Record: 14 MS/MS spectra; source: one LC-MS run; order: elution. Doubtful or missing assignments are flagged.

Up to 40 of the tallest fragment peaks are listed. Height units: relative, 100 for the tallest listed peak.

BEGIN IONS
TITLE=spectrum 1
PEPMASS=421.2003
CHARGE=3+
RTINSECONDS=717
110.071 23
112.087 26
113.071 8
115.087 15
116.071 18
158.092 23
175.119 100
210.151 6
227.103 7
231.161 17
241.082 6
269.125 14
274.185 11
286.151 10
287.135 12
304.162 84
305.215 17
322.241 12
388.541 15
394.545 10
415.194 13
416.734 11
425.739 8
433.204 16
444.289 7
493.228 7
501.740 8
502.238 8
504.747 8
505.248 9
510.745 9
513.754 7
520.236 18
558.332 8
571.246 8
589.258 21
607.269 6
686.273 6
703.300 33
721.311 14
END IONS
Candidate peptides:
- [TMTpro]-RNS[Phospho]SEER (confidence 90%)
- [TMTpro]-RNSS[Phospho]EER (confidence 5%)
Molecular formula: C40[13C]7H82N15[15N]2O21P; Cleavages seen: 5 of 6; Source protein: Cytokine-like nuclear factor N-PAC (GLYR1, Q49A26); Order not fixed by the main ion series: N2-S3
Annotated peaks (first sequence): 175.119 [y(1)], 304.162 [y(2)], 433.204 [y(3)], 520.236 [y(4)], 231.161 [b(1)(2+)], 415.194 [b(4)(2+)], 158.092 [y(1)-17], 286.151 [y(2)-18], 287.135 [y(2)-17], 589.258 [y(5)-98], 703.300 [y(6)-98], 558.332 [b(2)-17], 388.541 [prec-98(3+)], 112.087 [Imm-R-17], 305.215 [whole tag]

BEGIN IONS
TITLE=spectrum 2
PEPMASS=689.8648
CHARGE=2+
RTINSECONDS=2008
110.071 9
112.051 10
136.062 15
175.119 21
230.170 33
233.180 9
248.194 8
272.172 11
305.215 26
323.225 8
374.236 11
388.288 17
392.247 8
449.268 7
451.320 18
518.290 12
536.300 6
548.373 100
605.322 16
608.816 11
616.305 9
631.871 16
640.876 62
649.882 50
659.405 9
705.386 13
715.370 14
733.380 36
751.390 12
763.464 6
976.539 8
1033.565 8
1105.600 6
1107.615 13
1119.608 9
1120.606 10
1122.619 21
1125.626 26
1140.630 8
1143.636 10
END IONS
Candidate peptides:
- [TMTpro]-SGS[Phospho]SQPK[TMTpro] (confidence 70%)
- [TMTpro]-SGSS[Phospho]QPK[TMTpro] (confidence 25%)
Source protein: Serine/arginine repetitive matrix protein 2 (SRRM2, Q9UQ35)
Annotated peaks (first sequence): 451.320 [y(1)], 548.373 [y(2)], 763.464 [y(4)], 392.247 [b(1)], 449.268 [b(2)], 659.405 [y(3)-17], 518.290 [b(3)-98], 605.322 [b(4)-98], 733.380 [b(5)-98], 640.876 [prec-98(2+)], 305.215 [whole tag]

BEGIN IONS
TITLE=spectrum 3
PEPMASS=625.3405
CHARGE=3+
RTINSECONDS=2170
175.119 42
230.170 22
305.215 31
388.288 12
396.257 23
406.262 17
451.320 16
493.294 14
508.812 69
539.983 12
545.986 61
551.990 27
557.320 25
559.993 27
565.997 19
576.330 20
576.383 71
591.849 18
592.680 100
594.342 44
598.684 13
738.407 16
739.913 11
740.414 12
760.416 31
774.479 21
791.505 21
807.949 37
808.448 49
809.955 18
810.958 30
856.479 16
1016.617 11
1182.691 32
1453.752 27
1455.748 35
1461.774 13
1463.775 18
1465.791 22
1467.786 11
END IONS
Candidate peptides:
- [TMTpro]-TSTPS[Phospho]PQPSK[TMTpro]R (confidence 99%)
Molecular formula: C65[13C]14H135N18[15N]4O27P; Cleavages seen: 6 of 10; Source protein: Structural maintenance of chromosomes protein 5 (SMC5, Q8IY18); Order not fixed by the main ion series: P4-S5, P6-Q7, P8-K10
Annotated peaks: 175.119 [y(1)], 791.505 [y(4)], 396.257 [y(4)(2+)], 1016.617 [y(6)], 508.812 [y(6)(2+)], 406.262 [b(1)], 493.294 [b(2)], 594.342 [b(3)], 774.479 [y(4)-17], 1182.691 [y(8)-98], 591.849 [y(8)-98(2+)], 576.330 [b(3)-18], 760.416 [b(5)-98], 592.680 [prec-98(3+)], 305.215 [whole tag]

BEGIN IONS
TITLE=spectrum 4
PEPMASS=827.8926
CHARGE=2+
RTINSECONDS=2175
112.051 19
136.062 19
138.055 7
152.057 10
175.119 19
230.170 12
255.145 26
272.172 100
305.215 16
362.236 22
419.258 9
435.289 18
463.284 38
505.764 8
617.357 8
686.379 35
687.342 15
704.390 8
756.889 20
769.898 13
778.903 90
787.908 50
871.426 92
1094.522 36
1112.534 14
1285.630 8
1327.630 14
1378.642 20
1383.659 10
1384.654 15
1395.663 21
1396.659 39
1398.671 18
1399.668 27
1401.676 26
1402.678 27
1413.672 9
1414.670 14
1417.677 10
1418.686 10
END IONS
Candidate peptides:
- [TMTpro]-GTPGS[Phospho]PSGTQEPR (confidence 90%)
- [TMTpro]-GTPGSPS[Phospho]GTQEPR (confidence 5%)
Molecular formula: C59[13C]7H109N18[15N]2O27P; Cleavages seen: 7 of 12; Source protein: snRNA-activating protein complex subunit 4 (SNAPC4, Q5SXM2); Order not fixed by the main ion series: P3-G4, P6-S7, G8-E11
Annotated peaks (first sequence): 175.119 [y(1)], 272.172 [y(2)], 687.342 [y(6)], 871.426 [y(8)], 362.236 [b(1)], 463.284 [b(2)], 617.357 [b(4)], 255.145 [y(2)-17], 1094.522 [y(11)-98], 686.379 [b(5)-98], 1285.630 [b(11)-98], 435.289 [a(2)], 778.903 [prec-98(2+)], 305.215 [whole tag]

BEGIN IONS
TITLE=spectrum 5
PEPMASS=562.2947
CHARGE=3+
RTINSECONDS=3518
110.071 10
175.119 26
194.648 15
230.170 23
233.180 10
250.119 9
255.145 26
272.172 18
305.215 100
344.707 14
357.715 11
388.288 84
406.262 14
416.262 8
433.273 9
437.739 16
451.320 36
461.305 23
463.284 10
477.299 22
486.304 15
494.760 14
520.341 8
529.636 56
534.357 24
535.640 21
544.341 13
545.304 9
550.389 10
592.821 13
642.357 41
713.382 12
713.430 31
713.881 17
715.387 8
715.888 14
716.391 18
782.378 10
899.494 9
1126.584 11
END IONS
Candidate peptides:
- [TMTpro]-RSAS[Phospho]ADNLTLPR (confidence 85%)
- [TMTpro]-RS[Phospho]ASADNLTLPR (confidence 15%)
Molecular formula: C61[13C]7H119N20[15N]2O25P; Cleavages seen: 5 of 11; Source protein: Cyclin-Y (CCNY, Q8ND76); Order not fixed by the main ion series: R1-S4, A5-D6, N7-L8, T9-L10
Annotated peaks (first sequence): 175.119 [y(1)], 272.172 [y(2)], 486.304 [y(4)], 713.430 [y(6)], 899.494 [y(8)], 255.145 [y(2)-17], 1126.584 [y(11)-98], 344.707 [b(4)-98(2+)], 437.739 [b(6)-98(2+)], 494.760 [b(7)-98(2+)], 529.636 [prec-98(3+)], 305.215 [whole tag]

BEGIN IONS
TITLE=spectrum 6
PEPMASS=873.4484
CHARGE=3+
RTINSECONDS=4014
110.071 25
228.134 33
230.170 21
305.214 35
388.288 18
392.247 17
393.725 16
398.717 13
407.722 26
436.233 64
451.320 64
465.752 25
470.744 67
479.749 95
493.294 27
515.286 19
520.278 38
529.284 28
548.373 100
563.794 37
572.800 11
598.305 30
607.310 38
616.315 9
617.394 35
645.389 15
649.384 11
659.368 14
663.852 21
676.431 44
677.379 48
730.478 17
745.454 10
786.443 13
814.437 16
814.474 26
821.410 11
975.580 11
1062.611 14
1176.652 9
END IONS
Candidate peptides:
- [TMTpro]-STPSHGSVSSLNSTGSLS[Phospho]PK[TMTpro] (confidence 99%)
Molecular formula: C95[13C]14H183N26[15N]4O41P; Cleavages seen: 11 of 19; Source protein: Epidermal growth factor receptor substrate 15-like 1 (EPS15L1, Q9UBC2); Order not fixed by the main ion series: P3-S4, L11-S18
Annotated peaks: 451.320 [y(1)], 548.373 [y(2)], 392.247 [b(1)], 493.294 [b(2)], 677.379 [b(4)], 814.437 [b(5)], 407.722 [b(5)(2+)], 436.233 [b(6)(2+)], 479.749 [b(7)(2+)], 529.284 [b(8)(2+)], 572.800 [b(9)(2+)], 616.315 [b(10)(2+)], 617.394 [y(3)-98], 730.478 [y(4)-98], 975.580 [y(7)-98], 1062.611 [y(8)-98], 1176.652 [y(9)-98], 659.368 [b(4)-18], 398.717 [b(5)-18(2+)], 470.744 [b(7)-18(2+)], 520.278 [b(8)-18(2+)], 563.794 [b(9)-18(2+)], 607.310 [b(10)-18(2+)], 663.852 [b(11)-18(2+)], 649.384 [a(4)], 786.443 [a(5)], 228.134 [internal LN], 110.071 [Imm-H], 305.214 [whole tag]

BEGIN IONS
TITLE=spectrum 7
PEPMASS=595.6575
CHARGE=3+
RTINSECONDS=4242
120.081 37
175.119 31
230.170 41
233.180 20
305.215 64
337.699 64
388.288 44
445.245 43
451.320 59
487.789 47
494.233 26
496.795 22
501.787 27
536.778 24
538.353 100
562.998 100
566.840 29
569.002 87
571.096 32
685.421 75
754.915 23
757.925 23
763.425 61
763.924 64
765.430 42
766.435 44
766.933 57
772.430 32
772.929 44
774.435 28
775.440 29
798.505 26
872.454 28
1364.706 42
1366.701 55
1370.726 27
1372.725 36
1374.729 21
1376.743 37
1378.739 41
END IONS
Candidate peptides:
- [TMTpro]-SRGS[Phospho]TNLFSK[TMTpro] (confidence 55%)
- [TMTpro]-S[Phospho]RGSTNLFSK[TMTpro] (confidence 40%)
Source protein: MAP/microtubule affinity-regulating kinase 3 (MARK3, P27448)
Annotated peaks (first sequence): 451.320 [y(1)], 538.353 [y(2)], 685.421 [y(3)], 798.505 [y(4)], 494.233 [b(6)(2+)], 337.699 [b(4)-98(2+)], 775.440 [b(5)-98], 445.245 [b(6)-98(2+)], 501.787 [b(7)-98(2+)], 562.998 [prec-98(3+)], 120.081 [Imm-F], 305.215 [whole tag]

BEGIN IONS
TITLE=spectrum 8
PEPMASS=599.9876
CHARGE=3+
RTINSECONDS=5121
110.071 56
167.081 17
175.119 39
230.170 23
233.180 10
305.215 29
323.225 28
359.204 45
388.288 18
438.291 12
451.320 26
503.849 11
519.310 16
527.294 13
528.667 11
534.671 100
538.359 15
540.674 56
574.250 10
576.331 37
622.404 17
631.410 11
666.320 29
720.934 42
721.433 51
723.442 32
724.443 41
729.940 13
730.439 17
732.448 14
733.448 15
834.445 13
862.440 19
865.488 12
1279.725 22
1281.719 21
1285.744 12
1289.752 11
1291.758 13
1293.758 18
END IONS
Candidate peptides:
- [TMTpro]-K[TMTpro]LGVS[Phospho]VS[Phospho]PSR (confidence 90%)
Molecular formula: C60[13C]14H132N16[15N]4O26P2; Cleavages seen: 3 of 9; Source protein: Zinc finger CCCH domain-containing protein 18 (ZC3H18, Q86VM9); Order not fixed by the main ion series: K1-V4, S5-S7, P8-S9
Annotated peaks: 175.119 [y(1)], 359.204 [y(3)], 503.849 [b(4)(2+)], 527.294 [y(5)-98], 538.359 [b(5)-98(2+)], 305.215 [whole tag]

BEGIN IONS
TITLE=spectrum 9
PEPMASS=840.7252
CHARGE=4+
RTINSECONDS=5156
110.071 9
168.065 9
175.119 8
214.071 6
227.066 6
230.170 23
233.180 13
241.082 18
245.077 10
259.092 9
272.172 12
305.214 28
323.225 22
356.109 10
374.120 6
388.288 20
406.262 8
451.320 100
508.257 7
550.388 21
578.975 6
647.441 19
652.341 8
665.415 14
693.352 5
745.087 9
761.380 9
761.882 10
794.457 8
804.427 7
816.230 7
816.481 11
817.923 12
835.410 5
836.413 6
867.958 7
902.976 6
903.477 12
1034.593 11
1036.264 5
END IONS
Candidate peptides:
- [TMTpro]-TSVATSTEGK[TMTpro]DK[TMTpro]DVTLS[Phospho]PVK[TMTpro] (confidence 50%)
- [TMTpro]-TSVATS[Phospho]TEGK[TMTpro]DK[TMTpro]DVTLSPVK[TMTpro] (confidence 10%)
- [TMTpro]-TS[Phospho]VATSTEGK[TMTpro]DK[TMTpro]DVTLSPVK[TMTpro] (confidence 10%)
- [TMTpro]-TSVAT[Phospho]STEGK[TMTpro]DK[TMTpro]DVTLSPVK[TMTpro] (confidence 5%)
Annotated peaks (first sequence): 451.320 [y(1)], 550.388 [y(2)], 647.441 [y(3)], 406.262 [b(1)], 745.087 [b(13)(3+)], 816.230 [prec-98(4+)], 305.214 [whole tag], 816.481 [prec-98(4+) 13C]

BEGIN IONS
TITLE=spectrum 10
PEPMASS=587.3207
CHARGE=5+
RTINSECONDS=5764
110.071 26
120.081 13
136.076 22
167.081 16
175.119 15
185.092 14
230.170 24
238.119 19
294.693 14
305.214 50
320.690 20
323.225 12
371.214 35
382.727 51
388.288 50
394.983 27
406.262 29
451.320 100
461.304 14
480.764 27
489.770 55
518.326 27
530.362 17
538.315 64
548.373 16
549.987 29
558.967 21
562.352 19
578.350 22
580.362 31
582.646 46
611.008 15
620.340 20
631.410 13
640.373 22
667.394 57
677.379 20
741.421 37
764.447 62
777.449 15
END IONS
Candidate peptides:
- [TMTpro]-TPHTPGT[Phospho]PK[TMTpro]S[Phospho]AILVPSEK[TMTpro] (confidence 90%)
Molecular formula: C107[13C]21H215N25[15N]6O41P2; Cleavages seen: 7 of 17; Source protein: Microtubule-associated protein 2 (MAP2, P11137); Order not fixed by the main ion series: P2-H3, P5-V14
Annotated peaks: 451.320 [y(1)], 580.362 [y(2)], 667.394 [y(3)], 764.447 [y(4)], 382.727 [y(4)(2+)], 406.262 [b(1)], 640.373 [b(3)], 320.690 [b(3)(2+)], 741.421 [b(4)], 371.214 [b(4)(2+)], 562.352 [y(2)-18], 489.770 [b(7)-98(2+)], 167.081 [internal PS-18], 185.092 [internal PS], 530.362 [internal PK[TMTpro]], 110.071 [Imm-H], 305.214 [whole tag]

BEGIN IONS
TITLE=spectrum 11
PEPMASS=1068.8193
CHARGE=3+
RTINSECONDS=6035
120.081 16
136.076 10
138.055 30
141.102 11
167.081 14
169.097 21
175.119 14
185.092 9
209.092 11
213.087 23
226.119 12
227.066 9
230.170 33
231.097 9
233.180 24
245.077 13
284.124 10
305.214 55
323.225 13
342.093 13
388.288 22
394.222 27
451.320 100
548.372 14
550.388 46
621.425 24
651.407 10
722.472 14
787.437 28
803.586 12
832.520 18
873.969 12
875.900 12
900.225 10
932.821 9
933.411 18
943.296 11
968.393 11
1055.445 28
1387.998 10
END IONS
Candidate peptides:
- [TMTpro]-NRPDYVS[Phospho]EEEEDDEDFETAVK[TMTpro] (confidence 45%)
- [TMTpro]-NRPDY[Phospho]VSEEEEDDEDFETAVK[TMTpro] (confidence 40%)
Source protein: E3 SUMO-protein ligase RanBP2 (RANBP2, P49792)
Annotated peaks (first sequence): 451.320 [y(1)], 550.388 [y(2)], 621.425 [y(3)], 722.472 [y(4)], 787.437 [b(4)], 394.222 [b(4)(2+)], 120.081 [Imm-F], 136.076 [Imm-Y], 305.214 [whole tag]

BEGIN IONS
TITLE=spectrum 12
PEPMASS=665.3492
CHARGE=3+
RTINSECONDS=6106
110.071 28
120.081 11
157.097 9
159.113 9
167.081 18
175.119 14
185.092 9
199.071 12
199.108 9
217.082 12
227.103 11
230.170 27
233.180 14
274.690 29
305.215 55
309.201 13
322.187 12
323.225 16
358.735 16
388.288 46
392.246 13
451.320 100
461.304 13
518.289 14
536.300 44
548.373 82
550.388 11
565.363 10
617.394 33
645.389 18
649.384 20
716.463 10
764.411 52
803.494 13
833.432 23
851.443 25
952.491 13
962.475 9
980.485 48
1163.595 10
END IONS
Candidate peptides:
- [TMTpro]-SGSLDSELSVS[Phospho]PK[TMTpro] (confidence 99%)
Molecular formula: C70[13C]14H143N16[15N]4O32P; Cleavages seen: 8 of 12; Source protein: A-kinase anchor protein 13 (AKAP13, Q12802); Order not fixed by the main ion series: G2-S3, L8-S11
Annotated peaks: 451.320 [y(1)], 548.373 [y(2)], 274.690 [y(2)(2+)], 392.246 [b(1)], 536.300 [b(3)], 649.384 [b(4)], 764.411 [b(5)], 851.443 [b(6)], 980.485 [b(7)], 617.394 [y(3)-98], 309.201 [y(3)-98(2+)], 716.463 [y(4)-98], 358.735 [y(4)-98(2+)], 803.494 [y(5)-98], 518.289 [b(3)-18], 833.432 [b(6)-18], 962.475 [b(7)-18], 952.491 [a(7)], 199.071 [internal SE-18], 217.082 [internal SE], 305.215 [whole tag]

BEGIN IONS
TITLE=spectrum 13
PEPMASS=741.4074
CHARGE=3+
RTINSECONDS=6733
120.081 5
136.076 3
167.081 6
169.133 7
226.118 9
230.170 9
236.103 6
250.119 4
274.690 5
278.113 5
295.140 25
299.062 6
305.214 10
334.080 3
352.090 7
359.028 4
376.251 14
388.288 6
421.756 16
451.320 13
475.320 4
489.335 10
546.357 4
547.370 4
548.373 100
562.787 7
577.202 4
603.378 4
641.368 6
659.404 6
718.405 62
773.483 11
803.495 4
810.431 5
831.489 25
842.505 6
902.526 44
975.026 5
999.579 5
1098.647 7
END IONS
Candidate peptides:
- [TMTpro]-ALGGDLAPVPSS[Phospho]PQPK[TMTpro] (confidence 95%)
Molecular formula: C84[13C]14H163N20[15N]4O31P; Cleavages seen: 12 of 15; Source protein: Protein piccolo (PCLO, Q9Y6V0); Order not fixed by the main ion series: P10-S12, P13-Q14
Annotated peaks: 451.320 [y(1)], 548.373 [y(2)], 274.690 [y(2)(2+)], 773.483 [y(4)], 562.787 [y(7)(2+)], 376.251 [b(1)], 489.335 [b(2)], 546.357 [b(3)], 603.378 [b(4)], 718.405 [b(5)], 831.489 [b(6)], 902.526 [b(7)], 999.579 [b(8)], 1098.647 [b(9)], 659.404 [y(3)-17], 842.505 [y(5)-98], 421.756 [y(5)-98(2+)], 803.495 [a(6)], 226.118 [internal PQ], 334.080 [internal PSS[Phospho]-18], 352.090 [internal PSS[Phospho]], 577.202 [internal PSS[Phospho]PQ], 305.214 [whole tag]

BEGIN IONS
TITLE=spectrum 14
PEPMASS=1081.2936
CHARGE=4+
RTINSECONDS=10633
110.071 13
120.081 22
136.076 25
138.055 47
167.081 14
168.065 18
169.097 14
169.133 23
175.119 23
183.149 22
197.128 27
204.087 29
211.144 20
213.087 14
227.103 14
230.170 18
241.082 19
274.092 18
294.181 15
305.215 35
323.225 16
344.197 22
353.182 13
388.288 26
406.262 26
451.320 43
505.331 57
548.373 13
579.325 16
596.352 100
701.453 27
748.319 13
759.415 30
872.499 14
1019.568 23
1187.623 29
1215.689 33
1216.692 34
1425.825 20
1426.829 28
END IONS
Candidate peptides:
- [TMTpro]-TVPVSSNDT[Phospho]PPSALQEAAPLTSSM[Oxidation]DPLPVFLYPPVQR (confidence 40%)
- [TMTpro]-TVPVS[Phospho]SNDTPPSALQEAAPLTSSM[Oxidation]DPLPVFLYPPVQR (confidence 25%)
- [TMTpro]-TVPVSS[Phospho]NDTPPSALQEAAPLTSSM[Oxidation]DPLPVFLYPPVQR (confidence 15%)
Annotated peaks (first sequence): 175.119 [y(1)], 596.352 [y(5)], 759.415 [y(6)], 872.499 [y(7)], 1019.568 [y(8)], 1215.689 [y(10)], 1425.825 [y(12)], 406.262 [b(1)], 505.331 [b(2)], 701.453 [b(4)], 579.325 [y(5)-17], 1187.623 [b(9)-98], 169.097 [internal AP], 169.133 [internal VP-28], 183.149 [internal PL-28], 197.128 [internal VP], 211.144 [internal PL], 213.087 [internal DP], 294.181 [internal PPV], 344.197 [internal PVF], 353.182 [internal PPSA], 120.081 [Imm-F], 136.076 [Imm-Y], 305.215 [whole tag], 1216.692 [y(10) 13C], 1426.829 [y(12) 13C]

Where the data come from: The sample material stems from Homo sapiens. The sample: material: cortical organoids. For digestion, trypsin was used. The instrument in this experiment was Orbitrap Fusion Lumos; ions were fragmented by HCD.